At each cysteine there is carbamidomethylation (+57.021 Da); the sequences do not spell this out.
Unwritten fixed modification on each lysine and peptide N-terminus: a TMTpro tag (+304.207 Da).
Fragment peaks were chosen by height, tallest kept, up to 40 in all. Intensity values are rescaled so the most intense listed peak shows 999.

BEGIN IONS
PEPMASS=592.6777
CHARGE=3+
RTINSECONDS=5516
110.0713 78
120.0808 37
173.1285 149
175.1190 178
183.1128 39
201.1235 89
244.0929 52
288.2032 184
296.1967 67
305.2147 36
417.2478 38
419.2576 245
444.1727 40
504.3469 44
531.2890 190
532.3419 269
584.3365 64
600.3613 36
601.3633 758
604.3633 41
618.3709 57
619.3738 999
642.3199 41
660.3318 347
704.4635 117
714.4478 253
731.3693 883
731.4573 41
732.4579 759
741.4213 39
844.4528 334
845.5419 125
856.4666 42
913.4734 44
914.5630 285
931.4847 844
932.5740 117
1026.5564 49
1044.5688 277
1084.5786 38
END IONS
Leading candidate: NLSILSLAENEIR (99%)
Molecular formula: C71[13C]7H135N19[15N]2O25; Calculated monoisotopic mass: 1775.0114 Da; Error: -0.0 ppm; Matched intensity: 94%; Bonds covered: 12 of 12; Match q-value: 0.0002; Species: Rattus norvegicus; Measured neutral mass: 1775.011 Da; Order not shown by the fragments: none
Annotated peaks: int. LS-CO (173.1285) | y1 (175.1190) | int. LS-H2O (183.1128) | int. LS (201.1235) | int. EN (244.0929) | y2 (288.2032) | whole tag (305.2147) | y3 (417.2478) | b1 (419.2576) | int. AENE (444.1727) | a2 (504.3469) | y4 (531.2890) | b2 (532.3419) | b3-H2O (601.3633) | b3 (619.3738) | y5-H2O (642.3199) | y5 (660.3318) | a4 (704.4635) | b4-H2O (714.4478) | y6 (731.3693) | b4 (732.4579) | y7 (844.4528) | b5 (845.5419) | y8-H2O (913.4734) | b6-H2O (914.5630) | y8 (931.4847) | b6 (932.5740) | y9-H2O (1026.5564) | y9 (1044.5688)

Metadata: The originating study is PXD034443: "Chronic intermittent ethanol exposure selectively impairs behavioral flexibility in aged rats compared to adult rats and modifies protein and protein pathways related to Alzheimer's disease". Taxon: Rattus norvegicus. The proteins were cleaved with trypsin. The instrument in this experiment was Q Exactive HF.